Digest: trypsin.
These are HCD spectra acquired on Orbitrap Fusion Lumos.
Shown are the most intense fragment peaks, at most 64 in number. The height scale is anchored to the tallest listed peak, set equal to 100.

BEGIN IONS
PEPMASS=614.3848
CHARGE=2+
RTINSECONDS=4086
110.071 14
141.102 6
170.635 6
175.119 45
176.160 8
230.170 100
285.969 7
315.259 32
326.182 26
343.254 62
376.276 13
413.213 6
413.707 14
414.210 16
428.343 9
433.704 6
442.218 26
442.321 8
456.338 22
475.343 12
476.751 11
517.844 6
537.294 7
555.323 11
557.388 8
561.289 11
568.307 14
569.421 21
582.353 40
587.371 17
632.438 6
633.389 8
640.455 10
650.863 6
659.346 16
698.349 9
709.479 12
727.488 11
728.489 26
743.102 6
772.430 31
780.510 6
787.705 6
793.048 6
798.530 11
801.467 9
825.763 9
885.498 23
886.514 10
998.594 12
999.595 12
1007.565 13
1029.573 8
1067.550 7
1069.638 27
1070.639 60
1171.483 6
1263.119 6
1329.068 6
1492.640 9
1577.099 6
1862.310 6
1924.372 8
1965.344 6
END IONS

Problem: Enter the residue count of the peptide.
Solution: 10 residues in total.

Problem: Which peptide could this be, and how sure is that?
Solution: (tmt)-LILASASPAR
ID confidence: very strong, 99%
Close rivals: none close

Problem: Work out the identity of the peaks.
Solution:
y1	175.119
y7	659.346
y8	772.430
b1	343.254
b2	456.338
b3	569.421
b4	640.455
b5	727.488
b6	798.530
y3-NH3	326.182
y4-NH3	413.213
b5-H2O	709.479
b6-H2O	780.510
a1	315.259
a2	428.343
intact tag	230.170

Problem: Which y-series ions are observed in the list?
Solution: y1, y7 and y8.

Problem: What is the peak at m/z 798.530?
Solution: The ion b6 gives the peak at m/z 798.530; it corresponds to the first 6 residues (LILASA), charge 1+.